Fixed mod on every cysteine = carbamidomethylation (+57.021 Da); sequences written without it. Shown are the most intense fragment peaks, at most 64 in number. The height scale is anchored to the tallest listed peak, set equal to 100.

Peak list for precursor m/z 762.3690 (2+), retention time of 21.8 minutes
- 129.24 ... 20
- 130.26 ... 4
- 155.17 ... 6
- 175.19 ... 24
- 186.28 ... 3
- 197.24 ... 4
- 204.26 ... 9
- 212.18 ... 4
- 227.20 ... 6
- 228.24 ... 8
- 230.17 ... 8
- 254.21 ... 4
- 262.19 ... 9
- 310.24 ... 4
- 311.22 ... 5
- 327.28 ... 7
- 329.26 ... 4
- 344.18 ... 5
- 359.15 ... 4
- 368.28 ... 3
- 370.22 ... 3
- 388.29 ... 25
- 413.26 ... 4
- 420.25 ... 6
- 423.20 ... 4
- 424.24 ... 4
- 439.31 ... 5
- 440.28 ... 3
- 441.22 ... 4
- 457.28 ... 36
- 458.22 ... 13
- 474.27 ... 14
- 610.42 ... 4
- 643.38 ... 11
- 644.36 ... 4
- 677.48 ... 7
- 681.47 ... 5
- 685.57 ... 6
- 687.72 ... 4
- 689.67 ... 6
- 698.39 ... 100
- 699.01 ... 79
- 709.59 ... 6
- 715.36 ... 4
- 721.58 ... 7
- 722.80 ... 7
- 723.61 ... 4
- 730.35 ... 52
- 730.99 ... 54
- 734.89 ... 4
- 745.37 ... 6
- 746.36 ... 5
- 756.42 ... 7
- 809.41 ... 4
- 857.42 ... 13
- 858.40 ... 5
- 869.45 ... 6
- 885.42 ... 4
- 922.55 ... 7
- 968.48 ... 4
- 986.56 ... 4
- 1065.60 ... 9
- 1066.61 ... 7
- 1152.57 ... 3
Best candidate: SRDDLQAVM[Oxidation]AM[Oxidation]VR
Conf.: 0.90
Mods: oxidation on M9 and oxidation on M11; Elemental formula: C60H106N20O22S2; Monoisotopic mass: 1522.7232 Da; Error: +0.2 ppm; Bond coverage: 5 of 12; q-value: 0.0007; Protein: Nucleotide-binding protein YajQ (yajQ, P0A8E9); Location: 136-148; Protein's organism: Escherichia coli; Precursor neutral mass: 1522.723 Da; Order not shown by the fragments: S1-D3, L5-Q6, A7-V8, M9-V12
Fragment assignments: y1 (175.19); y7 (809.41); b3 (359.15); b4 (474.27); b6 (715.36); b8 (885.42); b2-NH3 (227.20); b4-NH3 (457.28); b6-NH3 (698.39); a8 (857.42); b4-NH3 isotope (458.22)

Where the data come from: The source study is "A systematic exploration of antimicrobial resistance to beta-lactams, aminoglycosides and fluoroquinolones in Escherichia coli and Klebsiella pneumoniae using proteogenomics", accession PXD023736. The material is from Escherichia coli. Sample details: material: cell pellet; medium: Mueller-Hinton II broth; time: overnight culture. Proteins were subjected to digestion with trypsin. MS instrument: Orbitrap Fusion Lumos | fragmentation: HCD. MS2 resolution: low (0.5 m/z tolerance).